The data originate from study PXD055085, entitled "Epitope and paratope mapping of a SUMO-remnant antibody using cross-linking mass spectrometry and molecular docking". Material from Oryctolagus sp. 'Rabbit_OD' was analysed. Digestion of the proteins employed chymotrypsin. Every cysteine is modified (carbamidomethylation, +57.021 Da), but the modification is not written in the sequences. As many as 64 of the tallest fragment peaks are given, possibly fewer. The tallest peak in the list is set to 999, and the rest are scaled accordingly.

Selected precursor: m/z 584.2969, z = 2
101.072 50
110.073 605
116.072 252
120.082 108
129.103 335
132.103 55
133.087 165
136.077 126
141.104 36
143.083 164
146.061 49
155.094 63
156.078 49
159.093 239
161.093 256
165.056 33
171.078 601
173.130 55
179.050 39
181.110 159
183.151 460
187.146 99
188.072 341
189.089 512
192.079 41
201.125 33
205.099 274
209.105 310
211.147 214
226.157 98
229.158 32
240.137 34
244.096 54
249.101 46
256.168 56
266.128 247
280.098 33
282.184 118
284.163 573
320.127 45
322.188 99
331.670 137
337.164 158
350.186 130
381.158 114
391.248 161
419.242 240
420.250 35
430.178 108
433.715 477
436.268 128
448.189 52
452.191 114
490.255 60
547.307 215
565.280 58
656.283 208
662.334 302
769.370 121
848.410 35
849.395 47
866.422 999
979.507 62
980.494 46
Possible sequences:
1. STLPIAHQDW	0.99
PTMs: none
Chemical formula: C53H78N14O16
Error: +6.2 ppm
Bond coverage: 7 of 9
Source protein: Immunoglobulin heavy constant mu (IGHM, G1THZ6)
Residues: 194-203
Measured neutral mass: 1166.579 Da
Termini: one end was not made by the enzyme
Annotated peaks:
866.422 → y7
110.073 → H immonium
171.078 → b2-18
284.163 → b3-18
189.089 → b2
433.715 → y7^2
183.151 → internal LP-28
209.105 → internal AH
662.334 → internal PIAHQD
205.099 → y1
161.093 → a2
266.128 → internal HQ
419.242 → internal PIAH
159.093 → W immonium
211.147 → internal LP
656.283 → y5
181.110 → internal AH-28
337.164 → internal AHQ
769.370 → y6
282.184 → internal PIA
452.191 → internal AHQD
381.158 → internal HQD
430.178 → y3-18
322.188 → internal IAH
979.507 → y8
490.255 → y8^2
244.096 → internal QD
448.189 → y3
101.072 → Q immonium
849.395 → y7-17
320.127 → y2
848.410 → y7-18